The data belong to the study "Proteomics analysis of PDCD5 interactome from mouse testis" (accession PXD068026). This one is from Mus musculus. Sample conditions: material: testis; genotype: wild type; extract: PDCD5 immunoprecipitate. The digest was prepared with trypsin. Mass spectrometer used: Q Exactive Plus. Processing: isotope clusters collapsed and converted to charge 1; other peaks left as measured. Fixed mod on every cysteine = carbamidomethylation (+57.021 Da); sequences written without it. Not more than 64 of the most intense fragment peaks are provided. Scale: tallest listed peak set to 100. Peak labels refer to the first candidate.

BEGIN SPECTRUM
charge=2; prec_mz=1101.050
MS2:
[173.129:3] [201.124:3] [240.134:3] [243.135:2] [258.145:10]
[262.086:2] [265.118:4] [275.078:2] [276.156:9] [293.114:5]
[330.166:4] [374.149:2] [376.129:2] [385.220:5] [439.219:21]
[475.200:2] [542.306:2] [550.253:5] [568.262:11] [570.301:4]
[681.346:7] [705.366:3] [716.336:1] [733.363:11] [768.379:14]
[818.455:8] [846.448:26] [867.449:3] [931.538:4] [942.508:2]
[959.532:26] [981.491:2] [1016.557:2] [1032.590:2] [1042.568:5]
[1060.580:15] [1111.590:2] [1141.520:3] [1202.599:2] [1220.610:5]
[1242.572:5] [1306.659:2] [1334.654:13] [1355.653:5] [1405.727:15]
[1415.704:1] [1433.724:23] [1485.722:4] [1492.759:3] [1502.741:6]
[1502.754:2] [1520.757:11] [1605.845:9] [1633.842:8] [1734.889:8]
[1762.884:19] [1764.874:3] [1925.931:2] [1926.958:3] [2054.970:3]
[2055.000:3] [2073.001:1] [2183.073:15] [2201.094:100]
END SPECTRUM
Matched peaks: 173.13 internal-SL-CO, 201.12 internal-SL, 243.14 internal-LE, 258.15 y2-H2O, 262.09 internal-TC, 265.12 internal-EY-CO, 276.16 y2, 293.11 internal-EY, 330.17 internal-SLE, 374.15 internal-CNV, 376.13 internal-TCN, 385.22 b3, 439.22 y3, 475.20 internal-TCNV, 542.31 a5, 550.25 y4-H2O, 568.26 y4, 570.30 b5, 681.35 y5, 705.37 a6, 716.34 b6-NH3, 733.36 b6, 768.38 y6, 818.46 a7, 846.45 b7, 867.45 y7, 931.54 a8, 942.51 b8-NH3, 959.53 b8, 981.49 y8, 1032.59 a9, 1042.57 b9-H2O, 1060.58 b9, 1141.52 y9, 1202.60 b10-H2O, 1220.61 b10, 1242.57 y10, 1306.66 a11, 1334.65 b11, 1355.65 y11, 1405.73 a12, 1415.70 b12-H2O, 1433.72 b12, 1492.76 a13, 1502.74 b13-H2O, 1520.76 b13, 1605.85 a14, 1633.84 b14, 1734.89 a15, 1762.88 b15, 1925.93 b16, 2055.00 b17, 2201.09 p
Possible sequences:
- RVENAYILTCNVSLEYEK (prob. 0.99)
Molecular formula: C96H153N25O32S | Calculated mass: 2200.0834 Da | Explained intensity: 92% | From protein: T-complex protein 1 subunit zeta (Cct6a, P80317) | Location: 224-241 | Species: Mus musculus | Precursor neutral mass: 2200.085 Da | Order not shown by the fragments: R1-E3, N4-A5